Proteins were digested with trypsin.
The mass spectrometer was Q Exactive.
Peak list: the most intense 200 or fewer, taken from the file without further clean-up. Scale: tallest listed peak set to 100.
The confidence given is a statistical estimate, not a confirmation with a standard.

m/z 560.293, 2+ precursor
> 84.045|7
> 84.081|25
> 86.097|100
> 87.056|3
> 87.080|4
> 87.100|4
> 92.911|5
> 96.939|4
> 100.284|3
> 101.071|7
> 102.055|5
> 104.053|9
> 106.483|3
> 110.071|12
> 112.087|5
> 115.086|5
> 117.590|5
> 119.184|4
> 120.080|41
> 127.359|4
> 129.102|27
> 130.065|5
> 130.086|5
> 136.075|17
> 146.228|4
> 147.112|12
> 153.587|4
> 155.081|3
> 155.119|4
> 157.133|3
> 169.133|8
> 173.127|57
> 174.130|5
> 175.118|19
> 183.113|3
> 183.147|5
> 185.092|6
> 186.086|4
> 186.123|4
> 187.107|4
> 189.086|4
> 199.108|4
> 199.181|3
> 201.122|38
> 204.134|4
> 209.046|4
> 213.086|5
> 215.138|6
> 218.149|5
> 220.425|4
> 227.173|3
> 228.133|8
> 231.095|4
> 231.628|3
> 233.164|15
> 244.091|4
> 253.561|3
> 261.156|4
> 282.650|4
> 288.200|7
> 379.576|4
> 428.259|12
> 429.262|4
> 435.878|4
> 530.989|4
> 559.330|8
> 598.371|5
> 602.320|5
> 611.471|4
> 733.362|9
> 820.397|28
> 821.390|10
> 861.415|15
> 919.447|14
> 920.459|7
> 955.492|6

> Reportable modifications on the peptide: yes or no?
The answer is no.

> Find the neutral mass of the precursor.
Take the m/z, subtract 1.00728, multiply what remains by 2, and you get 1118.571 Da.

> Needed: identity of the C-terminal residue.
Arginine, i.e. R.

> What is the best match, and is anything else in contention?
SLVSMANELR
Conf.: 99%

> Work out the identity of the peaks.
84.05 = E-H2O immonium, 86.10 = L/I immonium, 87.06 = N immonium, 87.10 = L/I immonium isotope, 102.06 = E immonium, 104.05 = M immonium, 112.09 = R-NH3 immonium, 173.13 = a(2), 174.13 = a(2) isotope, 175.12 = y(1), 183.11 = b(2)-H2O, 201.12 = b(2), 288.20 = y(2), 602.32 = y(5), 733.36 = y(6), 820.40 = y(7), 919.45 = y(8)

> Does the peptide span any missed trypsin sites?
Zero missed sites.

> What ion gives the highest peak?
m/z 86.097: L/I immonium, the immonium ion of leucine or isoleucine.

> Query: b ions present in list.
b2.

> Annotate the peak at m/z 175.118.
m/z: 175.118 | Ion: y(1) | Description: the last residue (R), charge 1+